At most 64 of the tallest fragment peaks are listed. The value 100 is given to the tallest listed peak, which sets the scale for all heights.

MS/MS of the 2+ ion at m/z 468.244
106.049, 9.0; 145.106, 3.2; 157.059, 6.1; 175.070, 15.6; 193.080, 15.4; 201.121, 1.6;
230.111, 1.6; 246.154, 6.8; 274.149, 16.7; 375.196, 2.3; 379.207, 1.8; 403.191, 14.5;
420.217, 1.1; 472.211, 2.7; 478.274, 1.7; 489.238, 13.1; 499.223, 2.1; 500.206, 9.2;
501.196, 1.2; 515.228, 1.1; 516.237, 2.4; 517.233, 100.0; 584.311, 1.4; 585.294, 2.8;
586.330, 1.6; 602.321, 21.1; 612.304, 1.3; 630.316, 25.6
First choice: (itraq4)-EENLISS [doubtful, 35%]; alternatively (itraq4)-EENLLSS [doubtful, 30%]; alternatively (itraq4)-EENILSS [doubtful, 30%]
Neutral mass: 934.473 Da
Annotated peaks for the first candidate:
  106.049 y1
  145.106 tag ion
  175.070 y2-H2O
  193.080 y2
  201.121 IS internal
  246.154 a1
  274.149 b1
  375.196 a2
  403.191 b2
  489.238 a3
  499.223 b3-H2O
  500.206 b3-NH3
  517.233 b3
  602.321 a4
  612.304 b4-H2O
  630.316 b4

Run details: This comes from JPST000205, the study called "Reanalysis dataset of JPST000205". Sample origin: Homo sapiens. The sample: strain: HCT116; material: cells; health: colorectal cancer; itraq mix: metastatic clone (116, 117) vs non-metastatic parent clone (114, 115). Digestion of the proteins employed trypsin. Instrument for these spectra: LTQ Orbitrap Velos.